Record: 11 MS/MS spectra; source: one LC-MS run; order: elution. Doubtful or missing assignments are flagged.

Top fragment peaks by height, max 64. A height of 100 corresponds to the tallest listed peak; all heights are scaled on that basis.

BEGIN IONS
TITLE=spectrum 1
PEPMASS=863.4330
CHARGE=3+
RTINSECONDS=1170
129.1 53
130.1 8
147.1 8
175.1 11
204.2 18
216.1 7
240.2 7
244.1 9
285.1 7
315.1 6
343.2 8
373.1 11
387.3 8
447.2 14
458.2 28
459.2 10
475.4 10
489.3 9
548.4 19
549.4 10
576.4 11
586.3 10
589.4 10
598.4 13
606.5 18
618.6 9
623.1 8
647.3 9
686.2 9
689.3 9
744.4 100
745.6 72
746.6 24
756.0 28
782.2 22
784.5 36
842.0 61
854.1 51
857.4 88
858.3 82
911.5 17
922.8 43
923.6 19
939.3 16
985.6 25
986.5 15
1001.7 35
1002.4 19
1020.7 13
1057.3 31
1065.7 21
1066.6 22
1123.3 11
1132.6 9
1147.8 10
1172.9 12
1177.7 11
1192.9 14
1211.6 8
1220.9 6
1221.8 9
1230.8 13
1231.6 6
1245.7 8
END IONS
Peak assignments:
mz,ion
129.1,y1-H2O
147.1,y1
204.2,y2
216.1,a2
244.1,b2
343.2,b3
447.2,y5
458.2,b4
459.2,b4 iso1
576.4,y6
586.3,b5
606.5,b11++
647.3,y7
689.3,y13++
744.4,y8 or b7
782.2,y22+++
857.4,p-H2O+++
922.8,y17++ or b16++
985.6,y10
986.5,y10 iso1
1001.7,y19++
1065.7,y20++
1123.3,y21++
1172.9,y22++
1192.9,b22++
1211.6,b11
1245.7,y12
Rank 1: KDVDKGTQHSDMFLLKPAEGGEGK as its M+1 isotope 0.99
Modified residues: none
Molecular formula: C111H179N31O38S
Theoretical neutral mass: 2586.2748 Da
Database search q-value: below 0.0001
From protein: Kelch domain-containing protein 4 (Klhdc4, Q921I2)
Position in protein: 257-280

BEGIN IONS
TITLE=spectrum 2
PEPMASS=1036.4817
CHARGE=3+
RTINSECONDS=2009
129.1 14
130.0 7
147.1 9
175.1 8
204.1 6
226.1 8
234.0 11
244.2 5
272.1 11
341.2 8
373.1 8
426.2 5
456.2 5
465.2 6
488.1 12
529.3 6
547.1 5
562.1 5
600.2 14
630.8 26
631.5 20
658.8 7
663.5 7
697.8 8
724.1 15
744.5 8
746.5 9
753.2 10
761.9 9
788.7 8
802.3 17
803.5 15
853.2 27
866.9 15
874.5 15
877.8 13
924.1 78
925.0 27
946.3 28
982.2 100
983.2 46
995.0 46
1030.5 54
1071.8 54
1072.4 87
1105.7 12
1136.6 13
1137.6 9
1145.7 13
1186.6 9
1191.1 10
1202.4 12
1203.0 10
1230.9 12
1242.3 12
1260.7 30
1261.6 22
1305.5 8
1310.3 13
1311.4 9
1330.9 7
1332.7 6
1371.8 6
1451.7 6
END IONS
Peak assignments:
mz,ion
129.1,a2 or y1-H2O
147.1,y1
234.0,y2
244.2,a3
272.1,b3
373.1,b4
488.1,b5
630.8,y13++
753.2,y15++
802.3,b16++ or y23+++
924.1,b18++
1030.5,p-H2O+++
1136.6,y22-H2O++
1145.7,y22++
1203.0,y23++
1242.3,b25-H2O++
1260.7,y13
1261.6,y13 iso1
1310.3,y26++
1371.8,b28-H2O++
Rank 1: VGDTDGTGNLDGKKEDEDPQDGGSLASTLSK as its M+1 isotope 0.80; alternatively VGDTDGTGN(+0.98)LDGKKEDEDPQDGGSLASTLSK 0.05
From protein: G patch domain-containing protein 8 (Gpatch8, A2A6A1)
Position in protein: 346-376

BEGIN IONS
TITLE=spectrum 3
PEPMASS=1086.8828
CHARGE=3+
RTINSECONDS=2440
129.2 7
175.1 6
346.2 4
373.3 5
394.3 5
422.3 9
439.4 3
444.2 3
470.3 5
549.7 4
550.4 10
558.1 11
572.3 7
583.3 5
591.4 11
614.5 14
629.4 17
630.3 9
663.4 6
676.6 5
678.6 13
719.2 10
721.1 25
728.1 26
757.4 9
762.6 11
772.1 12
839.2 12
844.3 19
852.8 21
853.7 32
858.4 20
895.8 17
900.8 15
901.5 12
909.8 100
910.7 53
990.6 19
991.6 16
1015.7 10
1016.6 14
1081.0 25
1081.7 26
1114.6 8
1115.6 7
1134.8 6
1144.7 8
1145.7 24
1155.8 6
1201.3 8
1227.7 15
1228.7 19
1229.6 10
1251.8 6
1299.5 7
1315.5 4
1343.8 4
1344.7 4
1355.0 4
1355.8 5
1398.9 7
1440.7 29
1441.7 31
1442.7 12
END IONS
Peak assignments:
mz,ion
175.1,y1
346.2,y3
394.3,a4
422.3,b4
550.4,b5
558.1,b10++
572.3,y5
614.5,b11++
629.4,y6
630.3,y6 iso1
663.4,b6
678.6,b12++
728.1,b13++
757.4,y7
762.6,b14-H2O++
852.8,b15++
858.4,y8
909.8,b16++
1015.7,b18++
1016.6,y18++
1081.0,p-H2O+++
1114.6,b10
1144.7,b20++
1201.3,b21++
1227.7,b11
1251.8,b22++
1355.8,b12
1441.7,y13
1442.7,y13 iso1
Rank 1: LNGHQLENHALKVSYIPDEQ(+0.98)ITQGPENGR 0.55; alternatively LNGHQLENHALKVSYIPDEQITQGPENGR as its M+1 isotope 0.20

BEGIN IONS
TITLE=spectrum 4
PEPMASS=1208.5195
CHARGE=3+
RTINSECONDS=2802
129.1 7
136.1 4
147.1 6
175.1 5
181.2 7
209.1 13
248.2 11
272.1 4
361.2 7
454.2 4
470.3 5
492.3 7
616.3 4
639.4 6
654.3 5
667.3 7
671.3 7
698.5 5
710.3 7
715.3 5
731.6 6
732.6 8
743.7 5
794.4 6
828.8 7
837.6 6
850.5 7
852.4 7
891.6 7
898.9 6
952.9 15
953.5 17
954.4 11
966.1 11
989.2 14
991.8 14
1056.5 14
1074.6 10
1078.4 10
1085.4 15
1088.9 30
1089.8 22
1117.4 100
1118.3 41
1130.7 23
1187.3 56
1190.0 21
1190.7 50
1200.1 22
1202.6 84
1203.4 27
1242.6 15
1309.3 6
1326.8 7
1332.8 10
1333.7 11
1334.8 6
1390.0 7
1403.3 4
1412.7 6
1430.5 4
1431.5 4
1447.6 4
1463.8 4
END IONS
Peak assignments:
mz,ion
129.1,y1-H2O
147.1,y1
209.1,b2
248.2,y2
361.2,y3
454.2,b4
492.3,y4
639.4,y5
710.3,y6
715.3,b6
732.6,y13++
953.5,y17++
1056.5,b9-NH3
1088.9,y20++ or b30+++
1130.7,y21-H2O++ or b10
1200.1,b22++
1202.6,p-H2O+++
1242.6,b11-NH3
1326.8,y12
1333.7,y25++
1430.5,b13-NH3
1431.5,b13-NH3 iso1
1447.6,b13
1463.8,y13
Rank 1: HANMNM(+15.99)NEDGESTPSSPSEEHTATDN(+0.98)IAFMITK 0.35; alternatively HANM(+15.99)NMNEDGESTPSSPSEEHTATDNIAFMITK as its M+1 isotope 0.25; alternatively HANM(+15.99)NMNEDGESTPSSPSEEHTATDN(+0.98)IAFMITK 0.25

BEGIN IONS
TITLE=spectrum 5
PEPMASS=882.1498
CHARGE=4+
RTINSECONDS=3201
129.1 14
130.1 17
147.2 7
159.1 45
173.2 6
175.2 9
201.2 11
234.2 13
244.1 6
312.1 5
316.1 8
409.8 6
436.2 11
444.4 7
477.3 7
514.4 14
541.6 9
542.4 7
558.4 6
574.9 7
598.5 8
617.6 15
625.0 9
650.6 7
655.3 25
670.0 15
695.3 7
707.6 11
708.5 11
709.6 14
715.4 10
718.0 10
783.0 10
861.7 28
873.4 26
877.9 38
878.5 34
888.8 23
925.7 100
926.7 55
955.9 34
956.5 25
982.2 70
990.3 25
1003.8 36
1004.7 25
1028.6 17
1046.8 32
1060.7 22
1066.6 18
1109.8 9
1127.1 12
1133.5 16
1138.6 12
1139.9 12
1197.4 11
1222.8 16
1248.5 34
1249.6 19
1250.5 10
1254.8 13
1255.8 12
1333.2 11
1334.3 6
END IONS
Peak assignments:
mz,ion
129.1,a1 or y1-H2O
130.1,y1-NH3
147.2,y1
159.1,imm. W
234.2,y2
244.1,b4++
409.8,b7++
477.3,y4
574.9,y16+++
598.5,y17+++
617.6,y18+++
625.0,b11++
715.4,b6
718.0,b12++
861.7,y16++
877.9,p-H2O++++
925.7,y18++
982.2,y19++
1046.8,y20++
1133.5,b10
1139.9,y21++
1197.4,y22++
1222.8,b23++
1248.5,b11
1249.6,b11 iso1
1254.8,y23++
Rank 1: RLSENN(+0.98)CSLDDWEIGAGHLSSSAFNSEKNESK 0.50; alternatively RLSEN(+0.98)NCSLDDWEIGAGHLSSSAFNSEKNESK 0.40
From protein: LIM domain and actin-binding protein 1 (Lima1, Q9ERG0)
Position in protein: 223-254

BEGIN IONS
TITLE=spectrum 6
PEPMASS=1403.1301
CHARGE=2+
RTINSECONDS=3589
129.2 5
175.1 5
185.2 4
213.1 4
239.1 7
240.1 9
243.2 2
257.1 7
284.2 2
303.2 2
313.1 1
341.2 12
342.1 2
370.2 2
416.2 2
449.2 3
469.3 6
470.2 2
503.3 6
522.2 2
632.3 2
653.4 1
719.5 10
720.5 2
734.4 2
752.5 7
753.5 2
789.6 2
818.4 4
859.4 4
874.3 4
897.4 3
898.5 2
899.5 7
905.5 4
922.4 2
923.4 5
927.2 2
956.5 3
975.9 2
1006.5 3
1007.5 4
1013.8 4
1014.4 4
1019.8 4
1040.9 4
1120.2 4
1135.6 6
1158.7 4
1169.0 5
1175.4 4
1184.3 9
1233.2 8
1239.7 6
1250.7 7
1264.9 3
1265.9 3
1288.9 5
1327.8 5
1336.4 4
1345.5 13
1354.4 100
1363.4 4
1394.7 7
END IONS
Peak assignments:
mz,ion
175.1,y1
185.2,a2
213.1,b2
303.2,y2
341.2,b3
416.2,y3
469.3,b4
470.2,b4 iso1
503.3,y4
632.3,y5
653.4,b6
719.5,y6
720.5,y6 iso1
752.5,b7
753.5,b7 iso1
818.4,y7
899.5,b8
905.5,y8
956.5,b9
1006.5,y9
1135.6,y10
1158.7,b11
1169.0,y21++
1184.3,y22-H3PO4++
1233.2,y22++
1250.7,y11
1354.4,p-H3PO4++
Rank 1: VLQKPSVFGSDS(+79.97)DDDETSVSESLQR 0.85; alternatively VLQKPSVFGS(+79.97)DSDDDETSVSESLQR 0.05
Modified residues: phosphorylation on S12
Molecular formula: C113H182N31O50P
Theoretical neutral mass: 2804.2389 Da
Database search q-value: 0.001
From protein: Nuclear speckle splicing regulatory protein 1 (Nsrp1, Q5NCR9)
Position in protein: 22-46

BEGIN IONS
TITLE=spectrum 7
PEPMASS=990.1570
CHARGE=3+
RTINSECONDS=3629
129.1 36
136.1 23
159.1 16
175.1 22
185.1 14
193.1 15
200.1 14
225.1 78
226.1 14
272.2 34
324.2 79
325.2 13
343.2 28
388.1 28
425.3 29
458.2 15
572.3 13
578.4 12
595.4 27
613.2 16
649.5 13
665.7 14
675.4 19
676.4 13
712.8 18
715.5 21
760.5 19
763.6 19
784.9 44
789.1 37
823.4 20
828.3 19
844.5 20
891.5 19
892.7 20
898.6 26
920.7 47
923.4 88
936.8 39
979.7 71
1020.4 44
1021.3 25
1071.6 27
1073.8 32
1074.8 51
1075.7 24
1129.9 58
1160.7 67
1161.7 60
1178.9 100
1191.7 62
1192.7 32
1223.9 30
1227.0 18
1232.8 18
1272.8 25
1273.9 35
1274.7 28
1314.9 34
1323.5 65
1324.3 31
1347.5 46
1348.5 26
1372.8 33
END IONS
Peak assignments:
mz,ion
175.1,y1
225.1,b2
324.2,b3
425.3,b4
613.2,b6
675.4,y6
789.1,b22+++
823.4,b8
891.5,b17++
898.6,y16++
923.4,y8
1020.4,y9
1021.3,y9 iso1
1073.8,y19++
1129.9,y20++ or y21-H3PO4++
1178.9,y21++
1223.9,y23-H3PO4++ or b23-H2O++
1232.8,b23++
1272.8,y23++
1323.5,y24++
1372.8,y25++
Rank 1: SHVTSTPIPRPPAPLETS(+79.97)PTFAVSENR 0.90
Modified residues: phosphorylation on S18
Molecular formula: C127H203N36O44P
Theoretical neutral mass: 2967.4492 Da
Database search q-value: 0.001
From protein: KN motif and ankyrin repeat domains 1 (Kank1, E9Q238)
Position in protein: 111-137

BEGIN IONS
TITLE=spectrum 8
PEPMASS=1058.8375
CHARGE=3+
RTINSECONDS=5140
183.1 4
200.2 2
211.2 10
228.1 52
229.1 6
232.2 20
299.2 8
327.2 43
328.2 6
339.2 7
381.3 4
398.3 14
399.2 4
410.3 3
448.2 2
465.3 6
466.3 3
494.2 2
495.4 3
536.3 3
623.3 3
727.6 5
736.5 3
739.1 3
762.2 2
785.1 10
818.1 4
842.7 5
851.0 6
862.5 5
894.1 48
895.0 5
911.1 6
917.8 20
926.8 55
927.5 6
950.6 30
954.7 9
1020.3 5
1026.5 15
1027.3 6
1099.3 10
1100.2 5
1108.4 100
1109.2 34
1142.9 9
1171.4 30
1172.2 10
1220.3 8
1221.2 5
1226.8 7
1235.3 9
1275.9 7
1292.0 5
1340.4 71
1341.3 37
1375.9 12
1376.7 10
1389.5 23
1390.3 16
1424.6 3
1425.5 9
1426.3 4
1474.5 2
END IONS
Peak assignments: none
Rank 1: no reliable match

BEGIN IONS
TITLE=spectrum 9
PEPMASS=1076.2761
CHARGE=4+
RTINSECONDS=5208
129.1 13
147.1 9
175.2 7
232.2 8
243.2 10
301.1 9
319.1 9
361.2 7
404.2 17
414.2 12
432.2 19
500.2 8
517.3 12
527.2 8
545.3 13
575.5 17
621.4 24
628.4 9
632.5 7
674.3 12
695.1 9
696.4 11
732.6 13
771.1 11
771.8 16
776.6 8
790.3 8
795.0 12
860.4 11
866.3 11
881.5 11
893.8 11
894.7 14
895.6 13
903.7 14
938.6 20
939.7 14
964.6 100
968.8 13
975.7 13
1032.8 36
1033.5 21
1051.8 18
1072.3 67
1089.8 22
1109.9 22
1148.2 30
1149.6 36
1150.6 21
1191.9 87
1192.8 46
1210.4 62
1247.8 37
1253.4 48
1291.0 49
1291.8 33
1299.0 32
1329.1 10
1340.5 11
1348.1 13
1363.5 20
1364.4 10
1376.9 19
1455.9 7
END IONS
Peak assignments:
mz,ion
129.1,y1-H2O
147.1,y1
175.2,b2
243.2,y2-NH3
301.1,b4-H2O
319.1,b4
361.2,y3
404.2,a5
414.2,b5-H2O
432.2,b5
517.3,a6
545.3,b6
575.5,y10++
621.4,y5
632.5,y11++
674.3,b7
696.4,y12++
732.6,b14++
795.0,y20+++
860.4,b8
866.3,y22+++
881.5,y7
938.6,y8
939.7,y8 iso1
1051.8,b28+++
1089.8,y18++
1109.9,y29+++ or b21-H2O++
1148.2,y30+++
1149.6,y10
1150.6,y10 iso1
1191.9,y20++
1253.4,y32+++
1291.0,y33+++
1299.0,y22++
1363.5,y23++
Rank 1: SSSGLLEWDSKSDALETLGFLNHYQMKNPNGPYPYTLK as its M+1 isotope 0.25; alternatively SSSGLLEWDSKSDALETLGFLNHYQMKNPN(+0.98)GPYPYTLK 0.20; alternatively SSSGLLEWDSKSDALETLGFLN(+0.98)HYQMKNPNGPYPYTLK 0.20; alternatively SSSGLLEWDSKSDALETLGFLNHYQ(+0.98)MKNPNGPYPYTLK 0.15

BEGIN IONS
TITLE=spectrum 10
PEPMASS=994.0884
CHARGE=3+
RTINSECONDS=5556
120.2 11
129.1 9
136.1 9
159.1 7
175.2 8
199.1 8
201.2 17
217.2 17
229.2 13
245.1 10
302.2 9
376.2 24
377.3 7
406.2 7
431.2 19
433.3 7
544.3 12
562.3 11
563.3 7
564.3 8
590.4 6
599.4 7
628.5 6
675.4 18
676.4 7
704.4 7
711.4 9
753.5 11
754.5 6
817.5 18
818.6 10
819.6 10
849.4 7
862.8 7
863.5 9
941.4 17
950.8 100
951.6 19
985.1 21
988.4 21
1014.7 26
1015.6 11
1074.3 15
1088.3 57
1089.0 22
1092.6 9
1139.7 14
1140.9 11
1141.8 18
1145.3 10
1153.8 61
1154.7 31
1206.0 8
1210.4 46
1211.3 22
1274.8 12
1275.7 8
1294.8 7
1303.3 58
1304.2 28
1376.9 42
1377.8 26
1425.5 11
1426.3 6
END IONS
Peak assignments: none
Rank 1: unidentified

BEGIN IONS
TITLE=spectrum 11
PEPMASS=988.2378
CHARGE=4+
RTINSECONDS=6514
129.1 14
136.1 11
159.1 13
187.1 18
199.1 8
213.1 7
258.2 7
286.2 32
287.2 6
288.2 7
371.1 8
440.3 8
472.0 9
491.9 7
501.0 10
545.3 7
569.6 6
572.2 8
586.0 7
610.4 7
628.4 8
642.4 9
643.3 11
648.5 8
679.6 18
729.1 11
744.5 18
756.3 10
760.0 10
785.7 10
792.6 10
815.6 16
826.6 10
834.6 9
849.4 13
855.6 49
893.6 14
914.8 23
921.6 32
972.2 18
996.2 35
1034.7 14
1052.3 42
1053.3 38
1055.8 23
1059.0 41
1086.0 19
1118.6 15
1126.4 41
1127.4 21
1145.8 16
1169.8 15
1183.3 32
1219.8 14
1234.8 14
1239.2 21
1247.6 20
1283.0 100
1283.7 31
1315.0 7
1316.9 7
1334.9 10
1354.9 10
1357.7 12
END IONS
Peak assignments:
mz,ion
136.1,imm. Y
159.1,imm. W
258.2,y2-H2O
440.3,b4
501.0,b9++
610.4,y11++
679.6,b12++
729.1,b13++
996.2,y18++
1052.3,y19++
1126.4,y20++
1183.3,y21++ or b21++
1219.8,y11
1247.6,y22++
1357.7,b12
Rank 1: LRGLPWSCSIEDVQNFLSDCTIHDGVAGVHFIYTR as its M+1 isotope 0.75

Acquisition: The specimen is from Mus musculus. The sample: strain: TX1072 female embryonic stem cell line or derived clone; material: embryonic stem cell nuclear extract; extract: anti-FLAG immunoprecipitation, on-bead digest. Protein digestion was performed with trypsin. Fragmentation by HCD; spectra measured on Orbitrap Fusion. Expect fragment mass errors of up to 0.5 m/z.